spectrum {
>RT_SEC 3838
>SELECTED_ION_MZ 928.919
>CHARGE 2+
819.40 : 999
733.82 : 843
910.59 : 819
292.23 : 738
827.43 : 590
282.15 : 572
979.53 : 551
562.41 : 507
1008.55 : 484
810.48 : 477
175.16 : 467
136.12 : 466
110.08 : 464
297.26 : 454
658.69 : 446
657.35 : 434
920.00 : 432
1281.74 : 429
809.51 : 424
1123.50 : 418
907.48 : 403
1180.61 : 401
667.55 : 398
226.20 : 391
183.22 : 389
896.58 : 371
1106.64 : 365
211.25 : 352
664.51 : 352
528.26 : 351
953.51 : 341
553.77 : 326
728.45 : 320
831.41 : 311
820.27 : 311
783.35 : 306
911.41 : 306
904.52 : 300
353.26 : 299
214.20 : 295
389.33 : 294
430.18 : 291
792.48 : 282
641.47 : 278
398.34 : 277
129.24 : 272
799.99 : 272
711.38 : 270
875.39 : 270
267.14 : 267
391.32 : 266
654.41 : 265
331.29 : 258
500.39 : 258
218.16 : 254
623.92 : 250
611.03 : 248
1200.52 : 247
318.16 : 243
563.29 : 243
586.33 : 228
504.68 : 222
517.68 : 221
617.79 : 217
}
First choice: YQVHEW(diox)YPFSQQGR, probable
Modifications: dioxidation on W6 | Monoisotopic mass: 1855.8278 Da | Bonds covered: 7 of 13 | Stretches of unproven order: Y1-Q2, P8-G13
Peak labels:
mz,ion
175.16,y1
819.40,y7
1200.52,y9
733.82,y11²⁺
783.35,y12²⁺
292.23,b2
391.32,b3
528.26,b4
657.35,b5
875.39,b6
214.20,y2-H2O
500.39,a4
920.00,parent-H2O²⁺
110.08,immonium H
820.27,y7 isotope

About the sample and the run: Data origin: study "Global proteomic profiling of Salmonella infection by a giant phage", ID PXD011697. The sample: organism: Salmonella enterica serovar Typhimurium; material: cells; medium: M9CA medium with glucose. Protease: trypsin. The experiment used Orbitrap Fusion Lumos as its mass spectrometer. Fragment tolerance: 0.5 m/z.